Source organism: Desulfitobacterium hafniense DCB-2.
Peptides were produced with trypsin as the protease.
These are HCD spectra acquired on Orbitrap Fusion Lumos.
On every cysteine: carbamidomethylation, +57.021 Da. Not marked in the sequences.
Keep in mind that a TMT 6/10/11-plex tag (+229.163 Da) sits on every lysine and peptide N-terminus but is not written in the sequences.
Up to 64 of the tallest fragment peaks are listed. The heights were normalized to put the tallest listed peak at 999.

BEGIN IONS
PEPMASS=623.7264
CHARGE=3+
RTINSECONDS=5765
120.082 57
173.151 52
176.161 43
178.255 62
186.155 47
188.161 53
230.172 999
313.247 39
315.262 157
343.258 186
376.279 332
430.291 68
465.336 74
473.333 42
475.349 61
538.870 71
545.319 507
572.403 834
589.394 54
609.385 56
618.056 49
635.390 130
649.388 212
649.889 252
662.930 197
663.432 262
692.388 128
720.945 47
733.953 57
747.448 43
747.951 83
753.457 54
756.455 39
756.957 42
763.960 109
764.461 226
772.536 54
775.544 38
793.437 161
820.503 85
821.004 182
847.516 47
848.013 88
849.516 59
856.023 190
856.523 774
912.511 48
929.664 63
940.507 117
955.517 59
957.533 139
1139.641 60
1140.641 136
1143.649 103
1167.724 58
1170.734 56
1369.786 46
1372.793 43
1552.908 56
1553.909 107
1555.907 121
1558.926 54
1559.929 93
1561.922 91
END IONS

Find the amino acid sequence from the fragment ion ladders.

Precursor m/z = 623.7264, charge = 3+, neutral mass = 1868.157 Da.

y series, C-terminal residue first, counted from water plus a proton (19.018):
y1 376.279: +357.261 = K(+229.16)
y2 475.349: +99.070 = V
y3 572.403: +97.054 = P
y4 929.664: +357.261 = K(+229.16)
MH+ minus the last y ion: 939.50 = a gap, not read here

b ions, from the N-terminus, starting at a proton (1.007):
b1 343.258: +342.251 = L/I with the terminal +229.16
b2 430.291: +87.033 = S
b3 545.319: +115.028 = D
b4 692.388: +147.069 = F
b5 793.437: +101.049 = T
b6 940.507: +147.070 = F

We match the spectrum to LSDFTFKPVK, calculated mass 1868.138 Da. These steps cannot tell L from I.

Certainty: 0.99
Matched peaks: 230.172 is intact tag; 572.403 is y3; 545.319 is b3; 376.279 is y1; 663.432 is y7²⁺ isotope; 649.889 is b7²⁺ isotope; 649.388 is b7²⁺; 662.930 is y7²⁺; 343.258 is b1; 793.437 is b5; 315.262 is a1; 692.388 is b4; 940.507 is b6; 763.960 is y9²⁺; 465.336 is y4²⁺; 538.870 is y5²⁺; 430.291 is b2; 929.664 is y4; 475.349 is y2; 120.082 is imm F; 753.457 is int FTFK; 589.394 is y6²⁺; 618.056 is parent-NH3³⁺; 912.511 is a6; 747.448 is b9²⁺